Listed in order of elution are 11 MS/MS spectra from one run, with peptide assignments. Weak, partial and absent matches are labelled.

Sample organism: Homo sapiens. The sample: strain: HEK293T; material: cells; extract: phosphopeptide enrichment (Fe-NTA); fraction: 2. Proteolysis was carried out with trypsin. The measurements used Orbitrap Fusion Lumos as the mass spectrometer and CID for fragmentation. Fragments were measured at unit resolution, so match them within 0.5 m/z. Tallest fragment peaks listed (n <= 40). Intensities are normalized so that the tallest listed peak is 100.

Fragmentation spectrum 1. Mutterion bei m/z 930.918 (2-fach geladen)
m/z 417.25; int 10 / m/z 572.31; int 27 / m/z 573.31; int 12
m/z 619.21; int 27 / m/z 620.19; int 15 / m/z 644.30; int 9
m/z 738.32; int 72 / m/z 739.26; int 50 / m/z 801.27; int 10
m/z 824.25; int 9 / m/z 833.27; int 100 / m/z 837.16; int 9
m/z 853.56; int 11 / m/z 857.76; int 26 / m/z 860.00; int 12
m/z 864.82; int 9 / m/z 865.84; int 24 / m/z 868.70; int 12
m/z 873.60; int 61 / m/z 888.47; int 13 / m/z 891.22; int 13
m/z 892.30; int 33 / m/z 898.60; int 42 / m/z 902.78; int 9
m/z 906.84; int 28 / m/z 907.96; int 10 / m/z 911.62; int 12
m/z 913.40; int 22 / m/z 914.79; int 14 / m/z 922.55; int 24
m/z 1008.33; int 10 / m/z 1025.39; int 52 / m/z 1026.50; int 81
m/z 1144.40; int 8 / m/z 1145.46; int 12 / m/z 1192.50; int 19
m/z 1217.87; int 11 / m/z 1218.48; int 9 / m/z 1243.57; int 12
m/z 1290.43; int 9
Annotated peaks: 417.25 (y(3)) | 619.21 (y(5)) | 1025.39 (y(9)) | 1192.50 (y(10)) | 572.31 (b(3)) | 1008.33 (y(9)-NH3) | 738.32 (b(5)-H3PO4) | 1144.40 (b(9)-H3PO4) | 573.31 (b(3) 13C)
Call: (+229.16)-NNNPS(+79.97)PPPDSDLER
Confidence: 85%
Other candidates: something unlisted (confidence 15%)
Theoretical neutral mass: 1859.8254 Da
Bond coverage: 5 of 13

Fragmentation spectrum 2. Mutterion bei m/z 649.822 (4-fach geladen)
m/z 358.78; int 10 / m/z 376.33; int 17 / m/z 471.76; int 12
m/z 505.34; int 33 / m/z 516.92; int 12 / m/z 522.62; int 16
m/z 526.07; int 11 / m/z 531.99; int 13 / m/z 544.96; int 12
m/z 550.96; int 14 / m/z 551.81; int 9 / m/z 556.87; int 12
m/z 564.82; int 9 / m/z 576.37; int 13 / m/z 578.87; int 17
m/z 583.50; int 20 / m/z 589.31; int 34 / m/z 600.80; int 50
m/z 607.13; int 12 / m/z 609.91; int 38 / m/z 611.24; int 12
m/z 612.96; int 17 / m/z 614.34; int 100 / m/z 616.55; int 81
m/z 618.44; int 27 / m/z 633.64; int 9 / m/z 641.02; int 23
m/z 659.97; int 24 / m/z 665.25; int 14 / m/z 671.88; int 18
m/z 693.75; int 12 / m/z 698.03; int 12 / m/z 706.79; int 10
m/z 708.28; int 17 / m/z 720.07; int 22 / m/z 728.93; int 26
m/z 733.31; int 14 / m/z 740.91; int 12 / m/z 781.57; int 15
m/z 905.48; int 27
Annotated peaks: 376.33 (y(1)) | 505.34 (y(2)) | 618.44 (y(3)) | 733.31 (y(4)) | 905.48 (y(6)) | 578.87 (y(8)²⁺) | 358.78 (b(2)²⁺) | 522.62 (b(5)²⁺) | 556.87 (b(6)-H3PO4²⁺) | 671.88 (b(8)-H3PO4²⁺) | 589.31 (b(12)-H3PO4³⁺ or y(13)-H2O³⁺)
Call: (+229.16)-EK(+229.16)PETS(+79.97)TENHGDDLEK(+229.16)
Confidence: 75%
Other candidates: (+229.16)-EK(+229.16)PET(+79.97)STENHGDDLEK(+229.16) (confidence 15%)

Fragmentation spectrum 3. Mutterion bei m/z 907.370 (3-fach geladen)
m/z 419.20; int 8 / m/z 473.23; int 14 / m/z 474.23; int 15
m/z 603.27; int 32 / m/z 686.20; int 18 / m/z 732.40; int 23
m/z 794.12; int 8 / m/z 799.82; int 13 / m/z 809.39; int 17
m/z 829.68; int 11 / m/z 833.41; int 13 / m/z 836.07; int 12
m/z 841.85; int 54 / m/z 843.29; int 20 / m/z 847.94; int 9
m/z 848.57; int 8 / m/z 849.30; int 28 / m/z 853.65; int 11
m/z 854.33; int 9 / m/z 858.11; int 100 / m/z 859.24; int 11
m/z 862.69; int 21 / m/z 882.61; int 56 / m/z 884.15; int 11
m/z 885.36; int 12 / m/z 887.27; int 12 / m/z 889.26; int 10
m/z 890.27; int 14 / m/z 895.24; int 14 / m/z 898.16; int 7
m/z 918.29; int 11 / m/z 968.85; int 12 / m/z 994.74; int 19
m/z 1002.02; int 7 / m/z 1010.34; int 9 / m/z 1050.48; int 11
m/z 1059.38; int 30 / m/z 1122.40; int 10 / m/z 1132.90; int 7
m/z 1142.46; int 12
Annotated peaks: 419.20 (y(3)) | 603.27 (y(5)) | 732.40 (y(6)) | 918.29 (y(8)) | 1122.40 (y(10)) | 968.85 (y(18)²⁺) | 799.82 (b(12)²⁺) | 994.74 (b(16)²⁺) | 1059.38 (b(17)²⁺) | 843.29 (y(7)-H2O) | 854.33 (b(6)-H3PO4) | 1010.34 (b(17)-H3PO4²⁺) | 1142.46 (b(19)-H2O²⁺) | 686.20 (b(11)-H3PO4²⁺ or b(4)-H3PO4) | 1050.48 (y(19)²⁺ or b(17)-H2O²⁺)
Call: (+229.16)-HSS(+79.97)YPAGTEDDEGM(+15.99)GEEPSPFR
Confidence: 40%
Other candidates: (+229.16)-HS(+79.97)SYPAGTEDDEGM(+15.99)GEEPSPFR (confidence 35%); (+229.16)-HSSYPAGT(+79.97)EDDEGM(+15.99)GEEPSPFR (confidence 15%)

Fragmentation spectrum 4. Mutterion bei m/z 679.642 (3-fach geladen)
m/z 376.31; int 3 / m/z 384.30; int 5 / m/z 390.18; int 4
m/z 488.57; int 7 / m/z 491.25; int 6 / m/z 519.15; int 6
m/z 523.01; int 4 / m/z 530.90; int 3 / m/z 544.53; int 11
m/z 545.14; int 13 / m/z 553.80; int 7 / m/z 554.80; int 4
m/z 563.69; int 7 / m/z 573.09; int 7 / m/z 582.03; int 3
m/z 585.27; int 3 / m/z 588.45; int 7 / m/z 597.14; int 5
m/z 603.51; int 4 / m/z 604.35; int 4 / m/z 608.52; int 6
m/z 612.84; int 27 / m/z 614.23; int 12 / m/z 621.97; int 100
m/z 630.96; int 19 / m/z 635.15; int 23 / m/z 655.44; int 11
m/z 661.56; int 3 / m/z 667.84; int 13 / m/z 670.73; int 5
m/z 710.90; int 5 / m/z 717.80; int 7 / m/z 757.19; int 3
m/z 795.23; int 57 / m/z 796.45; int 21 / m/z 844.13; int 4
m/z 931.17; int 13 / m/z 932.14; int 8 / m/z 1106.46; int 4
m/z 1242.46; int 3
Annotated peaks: 390.18 (y(3)) | 519.15 (y(4)) | 757.19 (y(6)) | 844.13 (y(7)) | 931.17 (y(8)) | 1242.46 (y(11)) | 621.97 (y(11)²⁺) | 585.27 (b(3)) | 795.23 (b(5)) | 1106.46 (b(8)) | 553.80 (b(8)²⁺) | 597.14 (b(9)²⁺) | 612.84 (y(11)-H2O²⁺) | 717.80 (y(13)-H2O²⁺) | 544.53 (b(8)-H2O²⁺) | 710.90 (b(12)-H3PO4²⁺)
Call: (+229.16)-SST(+79.97)PLPTISSS(+79.97)AENTR
Confidence: 35%
Other candidates: (+229.16)-SS(+79.97)TPLPTISSS(+79.97)AENTR (confidence 20%); (+229.16)-S(+79.97)STPLPTISSS(+79.97)AENTR (confidence 20%); (+229.16)-SST(+79.97)PLPTISS(+79.97)SAENTR (confidence 5%); something unlisted (confidence 20%)

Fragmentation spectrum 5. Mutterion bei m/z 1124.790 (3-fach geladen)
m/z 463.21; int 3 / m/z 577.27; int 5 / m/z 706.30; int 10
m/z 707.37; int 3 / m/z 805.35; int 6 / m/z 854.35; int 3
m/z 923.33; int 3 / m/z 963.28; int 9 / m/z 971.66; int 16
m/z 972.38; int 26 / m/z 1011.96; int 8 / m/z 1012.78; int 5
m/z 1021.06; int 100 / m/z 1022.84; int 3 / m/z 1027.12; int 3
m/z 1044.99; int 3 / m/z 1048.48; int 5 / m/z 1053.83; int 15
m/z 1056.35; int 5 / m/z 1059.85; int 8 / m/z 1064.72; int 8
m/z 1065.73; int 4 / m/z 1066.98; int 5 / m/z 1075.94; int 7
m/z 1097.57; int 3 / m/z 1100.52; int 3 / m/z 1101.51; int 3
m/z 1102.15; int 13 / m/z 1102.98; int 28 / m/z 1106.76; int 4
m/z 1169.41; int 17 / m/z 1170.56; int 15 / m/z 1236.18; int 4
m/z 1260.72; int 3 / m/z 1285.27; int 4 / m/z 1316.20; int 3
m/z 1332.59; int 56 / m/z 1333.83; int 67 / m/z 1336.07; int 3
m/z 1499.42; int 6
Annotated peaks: 463.21 (y(2)) | 577.27 (y(3)) | 706.30 (y(4)) | 805.35 (y(5)) | 1048.48 (y(7)) | 972.38 (y(14)²⁺) | 1021.06 (y(15)²⁺) | 1102.15 (y(16)²⁺) | 854.35 (b(6)) | 1056.35 (b(8)) | 1169.41 (b(9)) | 1332.59 (b(10)) | 1333.83 (b(21)²⁺) | 963.28 (y(14)-H2O²⁺) | 1011.96 (y(15)-H2O²⁺) | 1053.83 (y(16)-H3PO4²⁺) | 1336.07 (y(21)-H3PO4²⁺) | 1170.56 (b(9) 13C)
Call: (+229.16)-ESTGSYSDLYPDSDDS(+79.97)S(+79.97)EDQVENSK(+229.16)
Confidence: 55%
Other candidates: (+229.16)-ESTGSYSDLYPDS(+79.97)DDS(+79.97)SEDQVENSK(+229.16) (confidence 20%); (+229.16)-ESTGSYSDLYPDS(+79.97)DDSS(+79.97)EDQVENSK(+229.16) (confidence 20%)

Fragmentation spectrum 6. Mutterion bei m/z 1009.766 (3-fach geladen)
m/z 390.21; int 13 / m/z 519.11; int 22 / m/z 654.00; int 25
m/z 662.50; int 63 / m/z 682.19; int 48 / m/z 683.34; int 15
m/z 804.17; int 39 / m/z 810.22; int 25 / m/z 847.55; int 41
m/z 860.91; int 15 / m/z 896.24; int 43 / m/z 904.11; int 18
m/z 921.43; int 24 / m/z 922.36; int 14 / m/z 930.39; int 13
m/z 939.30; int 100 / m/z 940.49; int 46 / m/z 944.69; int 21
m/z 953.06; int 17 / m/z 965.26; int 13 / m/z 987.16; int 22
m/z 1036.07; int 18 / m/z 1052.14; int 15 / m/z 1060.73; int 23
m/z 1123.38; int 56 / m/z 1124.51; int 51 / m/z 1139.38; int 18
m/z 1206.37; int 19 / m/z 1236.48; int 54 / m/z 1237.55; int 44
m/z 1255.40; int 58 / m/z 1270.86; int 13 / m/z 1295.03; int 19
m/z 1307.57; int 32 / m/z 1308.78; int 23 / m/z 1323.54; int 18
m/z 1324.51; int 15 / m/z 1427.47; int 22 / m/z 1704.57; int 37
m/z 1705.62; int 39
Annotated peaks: 390.21 (y(3)) | 519.11 (y(4)) | 682.19 (y(5)) | 810.22 (y(6)) | 939.30 (y(7)) | 1139.38 (y(9)) | 1323.54 (y(11)) | 662.50 (y(11)²⁺) | 860.91 (y(14)²⁺) | 896.24 (y(15)²⁺) | 953.06 (y(16)²⁺) | 1123.38 (b(7)) | 1236.48 (b(8)) | 1307.57 (b(9)) | 1704.57 (b(12)) | 944.69 (b(14)²⁺) | 1255.40 (b(19)²⁺) | 1427.47 (b(22)²⁺) | 847.55 (y(15)-H3PO4²⁺) | 904.11 (y(16)-H3PO4²⁺) | 804.17 (b(12)-H3PO4²⁺) | 1036.07 (b(16)-H2O²⁺) | 1060.73 (b(17)-H3PO4²⁺) | 1206.37 (b(19)-H3PO4²⁺) | 1270.86 (b(20)-H3PO4²⁺) | 683.34 (y(5) 13C) | 940.49 (y(7) 13C) | 1237.55 (b(8) 13C) | 1324.51 (y(11) 13C) | 1705.62 (b(12) 13C)
Call: (+229.16)-EYEEDDILAS(+79.97)DDPSSIEQYENTR
Confidence: 99%
Theoretical neutral mass: 3026.2757 Da
Bond coverage: 11 of 22
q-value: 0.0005

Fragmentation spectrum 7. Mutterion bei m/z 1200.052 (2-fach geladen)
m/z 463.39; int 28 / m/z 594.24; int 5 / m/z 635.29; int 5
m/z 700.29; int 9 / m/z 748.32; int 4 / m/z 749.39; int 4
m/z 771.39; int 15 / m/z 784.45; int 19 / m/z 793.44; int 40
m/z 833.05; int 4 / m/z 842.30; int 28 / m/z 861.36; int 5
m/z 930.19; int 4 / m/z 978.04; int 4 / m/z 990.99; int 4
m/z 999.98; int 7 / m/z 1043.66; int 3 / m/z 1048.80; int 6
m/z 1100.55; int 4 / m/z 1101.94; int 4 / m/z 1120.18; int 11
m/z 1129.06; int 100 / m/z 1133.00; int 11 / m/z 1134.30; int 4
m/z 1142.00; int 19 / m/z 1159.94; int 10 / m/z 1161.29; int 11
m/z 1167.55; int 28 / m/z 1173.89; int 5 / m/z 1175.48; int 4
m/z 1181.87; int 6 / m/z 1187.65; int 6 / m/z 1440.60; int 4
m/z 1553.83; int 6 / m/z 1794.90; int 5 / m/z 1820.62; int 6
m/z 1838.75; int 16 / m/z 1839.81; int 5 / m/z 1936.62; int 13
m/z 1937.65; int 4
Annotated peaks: 463.39 (y(2)) | 635.29 (y(4)) | 748.32 (y(5)) | 861.36 (y(6)) | 842.30 (y(13)²⁺) | 1048.80 (y(18)²⁺) | 1936.62 (b(18)) | 1187.65 (y(9)-H3PO4) | 700.29 (y(11)-H3PO4²⁺) | 793.44 (y(13)-H3PO4²⁺) | 999.98 (y(18)-H3PO4²⁺) | 1440.60 (b(14)-H3PO4) | 1553.83 (b(15)-H3PO4) | 1838.75 (b(18)-H3PO4) | 1839.81 (b(18)-H3PO4 13C) | 1937.65 (b(18) 13C)
Call: (+42.01)-MEGGLADGEPDRTS(+79.97)LLGDSK(+229.16)
Confidence: 65%
Other candidates: (+42.01)-MEGGLADGEPDRT(+79.97)SLLGDSK(+229.16) (confidence 25%)

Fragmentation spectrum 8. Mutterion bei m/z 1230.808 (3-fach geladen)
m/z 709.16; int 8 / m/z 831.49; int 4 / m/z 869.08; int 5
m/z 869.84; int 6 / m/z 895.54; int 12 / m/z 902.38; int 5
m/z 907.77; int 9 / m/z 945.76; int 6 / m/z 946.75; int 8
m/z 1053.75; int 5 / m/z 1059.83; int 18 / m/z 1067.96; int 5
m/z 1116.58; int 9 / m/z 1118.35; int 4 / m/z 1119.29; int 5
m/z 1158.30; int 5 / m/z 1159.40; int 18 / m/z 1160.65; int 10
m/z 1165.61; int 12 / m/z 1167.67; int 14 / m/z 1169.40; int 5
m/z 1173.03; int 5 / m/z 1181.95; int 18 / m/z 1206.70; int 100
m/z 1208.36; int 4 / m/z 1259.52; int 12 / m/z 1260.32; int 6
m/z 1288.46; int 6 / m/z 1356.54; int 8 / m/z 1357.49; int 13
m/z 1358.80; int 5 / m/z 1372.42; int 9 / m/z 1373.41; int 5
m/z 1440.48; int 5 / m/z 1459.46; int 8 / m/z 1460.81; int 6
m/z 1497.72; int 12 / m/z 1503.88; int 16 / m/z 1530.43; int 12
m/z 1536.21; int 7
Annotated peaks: 709.16 (y(7)) | 895.54 (y(9)) | 1259.52 (y(12)) | 1459.46 (y(14)) | 1530.43 (y(15)) | 1158.30 (b(8)) | 1116.58 (b(17)²⁺) | 1160.65 (y(22)-H3PO4²⁺) | 1167.67 (b(19)-H3PO4²⁺) | 1372.42 (y(13) or b(10))
Call: (+229.16)-S(+79.97)SSEDDDLDVES(+79.97)DFDDASINSYSVSDGSTSR
Confidence: 15%
Other candidates: (+229.16)-SS(+79.97)SEDDDLDVES(+79.97)DFDDASINSYSVSDGSTSR (confidence 15%); (+229.16)-SSS(+79.97)EDDDLDVES(+79.97)DFDDASINSYSVSDGSTSR (confidence 15%); (+229.16)-SS(+79.97)S(+79.97)EDDDLDVESDFDDASINSYSVSDGSTSR (confidence 5%); something unlisted (confidence 50%)

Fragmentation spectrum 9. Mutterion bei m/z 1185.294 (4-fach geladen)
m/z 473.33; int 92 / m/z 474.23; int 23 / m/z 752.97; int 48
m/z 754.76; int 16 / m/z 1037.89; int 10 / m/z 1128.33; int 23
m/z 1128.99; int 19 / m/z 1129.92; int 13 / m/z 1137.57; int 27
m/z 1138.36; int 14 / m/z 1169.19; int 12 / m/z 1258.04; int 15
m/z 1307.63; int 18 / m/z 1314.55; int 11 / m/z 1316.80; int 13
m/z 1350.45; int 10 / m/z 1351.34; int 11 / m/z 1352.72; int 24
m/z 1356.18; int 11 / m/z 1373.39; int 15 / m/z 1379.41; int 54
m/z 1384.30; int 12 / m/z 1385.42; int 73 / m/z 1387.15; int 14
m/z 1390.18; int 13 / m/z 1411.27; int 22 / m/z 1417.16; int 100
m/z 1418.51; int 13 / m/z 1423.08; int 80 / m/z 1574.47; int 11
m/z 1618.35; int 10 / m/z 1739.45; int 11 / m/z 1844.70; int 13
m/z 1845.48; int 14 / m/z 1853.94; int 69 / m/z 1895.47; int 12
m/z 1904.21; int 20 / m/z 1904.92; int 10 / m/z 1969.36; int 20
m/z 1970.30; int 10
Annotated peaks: 473.33 (y(2)) | 1373.39 (y(32)³⁺) | 1037.89 (b(13)²⁺) | 1137.57 (b(15)²⁺) | 1316.80 (b(18)²⁺) | 1574.47 (b(23)²⁺) | 1739.45 (b(26)²⁺) | 1904.21 (b(29)²⁺) | 1969.36 (b(30)²⁺) | 1307.63 (b(18)-H2O²⁺) | 752.97 (b(8)²⁺ or y(11)²⁺) | 1844.70 (b(28)-H2O²⁺ or b(28)-NH3²⁺) | 474.23 (y(2) 13C)
Call: (+229.16)-YVES(+79.97)DDEK(+229.16)PLDDETVNEDASNENSENDITMQSLPK(+229.16)
Confidence: 25%
Other candidates: (+229.16)-Y(+79.97)VESDDEK(+229.16)PLDDETVNEDASNENSENDITMQSLPK(+229.16) (confidence 25%); (+229.16)-YVESDDEK(+229.16)PLDDETVNEDASNENSENDITMQS(+79.97)LPK(+229.16) (confidence 10%); (+229.16)-YVESDDEK(+229.16)PLDDET(+79.97)VNEDASNENSENDITMQSLPK(+229.16) (confidence 10%); something unlisted (confidence 30%)

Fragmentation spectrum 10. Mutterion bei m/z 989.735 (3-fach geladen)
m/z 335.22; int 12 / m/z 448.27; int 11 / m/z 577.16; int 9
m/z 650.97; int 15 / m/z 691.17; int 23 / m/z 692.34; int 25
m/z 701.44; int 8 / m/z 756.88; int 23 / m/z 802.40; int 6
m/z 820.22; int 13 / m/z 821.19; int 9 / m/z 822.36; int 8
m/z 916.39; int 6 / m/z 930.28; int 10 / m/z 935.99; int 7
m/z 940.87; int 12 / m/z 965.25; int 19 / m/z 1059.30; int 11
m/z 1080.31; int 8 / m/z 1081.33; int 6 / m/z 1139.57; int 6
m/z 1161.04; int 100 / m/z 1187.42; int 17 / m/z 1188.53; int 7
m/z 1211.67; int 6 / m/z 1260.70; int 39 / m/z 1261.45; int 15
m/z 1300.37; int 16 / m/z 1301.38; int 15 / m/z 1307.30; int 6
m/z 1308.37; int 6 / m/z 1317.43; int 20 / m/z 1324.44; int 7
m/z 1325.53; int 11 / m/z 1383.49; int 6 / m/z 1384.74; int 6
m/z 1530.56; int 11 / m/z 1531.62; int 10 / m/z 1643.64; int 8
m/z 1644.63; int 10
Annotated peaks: 335.22 (y(2)) | 448.27 (y(3)) | 577.16 (y(4)) | 691.17 (y(5)) | 820.22 (y(6)) | 1080.31 (y(8)) | 1324.44 (y(10)) | 930.28 (b(6)) | 1059.30 (b(7)) | 1187.42 (b(8)) | 1300.37 (b(9)) | 650.97 (b(9)²⁺) | 701.44 (b(10)²⁺) | 1530.56 (b(11)) | 1643.64 (b(12)) | 1260.70 (b(19)²⁺) | 802.40 (y(6)-H2O) | 1307.30 (y(10)-NH3) | 1383.49 (b(10)-H2O) | 756.88 (b(11)-H2O²⁺) | 1211.67 (b(19)-H3PO4²⁺) | 821.19 (y(6) 13C) | 1081.33 (y(8) 13C) | 1188.53 (b(8) 13C) | 1301.38 (b(9) 13C) | 1531.62 (b(11) 13C) | 1644.63 (b(12) 13C)
Call: (+229.16)-SSS(+79.97)DDEEQLTELDEEMENEIC(+57.02)R
Confidence: 40%
Other candidates: (+229.16)-SS(+79.97)SDDEEQLTELDEEMENEIC(+57.02)R (confidence 40%); (+229.16)-S(+79.97)SSDDEEQLTELDEEMENEIC(+57.02)R (confidence 15%)

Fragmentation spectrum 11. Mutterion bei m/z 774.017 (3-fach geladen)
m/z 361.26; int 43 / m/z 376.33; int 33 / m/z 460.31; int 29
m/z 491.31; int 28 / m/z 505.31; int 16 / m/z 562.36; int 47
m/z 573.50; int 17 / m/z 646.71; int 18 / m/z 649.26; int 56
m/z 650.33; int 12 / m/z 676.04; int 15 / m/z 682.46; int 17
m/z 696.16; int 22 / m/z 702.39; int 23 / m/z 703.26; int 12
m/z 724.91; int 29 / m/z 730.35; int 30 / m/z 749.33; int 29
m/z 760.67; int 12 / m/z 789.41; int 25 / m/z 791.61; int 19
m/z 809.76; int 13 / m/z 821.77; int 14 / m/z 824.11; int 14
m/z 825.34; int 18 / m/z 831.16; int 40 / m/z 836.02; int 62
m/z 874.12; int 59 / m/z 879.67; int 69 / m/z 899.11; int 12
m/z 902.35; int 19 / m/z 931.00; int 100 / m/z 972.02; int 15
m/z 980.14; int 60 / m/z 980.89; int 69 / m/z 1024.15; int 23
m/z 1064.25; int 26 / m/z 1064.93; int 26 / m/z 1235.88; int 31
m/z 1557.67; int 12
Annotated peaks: 361.26 (y(3)) | 460.31 (y(4)) | 573.50 (y(5)) | 702.39 (y(6)) | 376.33 (b(4)²⁺) | 809.76 (b(11)²⁺) | 874.12 (b(12)²⁺) | 931.00 (b(13)²⁺) | 980.89 (b(14)²⁺) | 1024.15 (b(15)²⁺) | 646.71 (b(9)-H3PO4²⁺) | 760.67 (b(11)-H3PO4²⁺) | 825.34 (b(12)-H3PO4²⁺) | 696.16 (b(9)²⁺ or b(10)-H3PO4²⁺) | 703.26 (y(6) 13C)
Call: (+229.16)-YDENEDLS(+79.97)DVEEIVSVR
Confidence: 90%
Theoretical neutral mass: 2319.0358 Da
Bond coverage: 6 of 16
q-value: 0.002